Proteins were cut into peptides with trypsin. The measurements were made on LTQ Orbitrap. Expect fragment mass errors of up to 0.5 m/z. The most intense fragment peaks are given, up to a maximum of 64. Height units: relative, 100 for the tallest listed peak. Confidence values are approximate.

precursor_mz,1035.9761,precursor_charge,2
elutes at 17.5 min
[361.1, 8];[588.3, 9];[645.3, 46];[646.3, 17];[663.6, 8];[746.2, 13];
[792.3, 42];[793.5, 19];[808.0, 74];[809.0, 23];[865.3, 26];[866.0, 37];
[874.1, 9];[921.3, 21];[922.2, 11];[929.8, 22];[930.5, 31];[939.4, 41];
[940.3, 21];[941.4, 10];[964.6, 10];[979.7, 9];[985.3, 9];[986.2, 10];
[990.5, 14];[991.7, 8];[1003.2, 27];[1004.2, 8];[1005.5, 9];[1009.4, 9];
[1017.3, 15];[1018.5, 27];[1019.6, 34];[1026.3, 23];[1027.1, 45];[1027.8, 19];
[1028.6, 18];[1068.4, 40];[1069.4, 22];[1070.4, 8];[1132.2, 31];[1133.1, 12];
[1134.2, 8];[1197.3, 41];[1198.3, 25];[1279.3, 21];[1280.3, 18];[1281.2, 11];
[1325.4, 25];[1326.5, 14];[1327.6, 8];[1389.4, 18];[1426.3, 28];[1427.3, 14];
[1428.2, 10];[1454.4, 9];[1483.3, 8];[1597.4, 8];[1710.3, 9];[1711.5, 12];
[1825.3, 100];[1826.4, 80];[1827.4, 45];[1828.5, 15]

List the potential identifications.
{"IVEDC(+57.02)EKEEFFGNIDAR": "99%"}

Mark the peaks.
361.1 → y3
588.3 → y5
645.3 → y6
646.3 → y6 M+1
746.2 → b6
792.3 → y7
793.5 → y7 M+1
808.0 → y13++
865.3 → y14++
874.1 → b7
929.8 → y15++
939.4 → y8
940.3 → y8 M+1
985.3 → b8-H2O
986.2 → b8-NH3
1003.2 → b8
1004.2 → b8 M+1
1027.1 → precursor-H2O++
1068.4 → y9
1069.4 → y9 M+1
1132.2 → b9
1133.1 → b9 M+1
1197.3 → y10
1198.3 → y10 M+1
1279.3 → b10
1280.3 → b10 M+1
1325.4 → y11
1326.5 → y11 M+1
1426.3 → b11
1427.3 → b11 M+1
1454.4 → y12
1483.3 → b12
1597.4 → b13
1710.3 → b14
1711.5 → y14-H2O
1825.3 → b15
1826.4 → b15 M+1

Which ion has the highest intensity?
It is b15 at m/z 1825.3: the first 15 residues (IVEDCEKEEFFGNID), charge 1+.

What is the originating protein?
Amino acid ABC transporter ATP-binding protein (C0Q88_04530, A0A2N4TW92, Ralstonia pickettii), residues 214 to 230; number of other genes with the same peptide: 2.

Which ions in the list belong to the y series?
y3, y5, y6, y7, y8, y9, y10, y11, y12, y13, y14 and y15.

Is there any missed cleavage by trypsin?
Number missed: 1, directly after K7.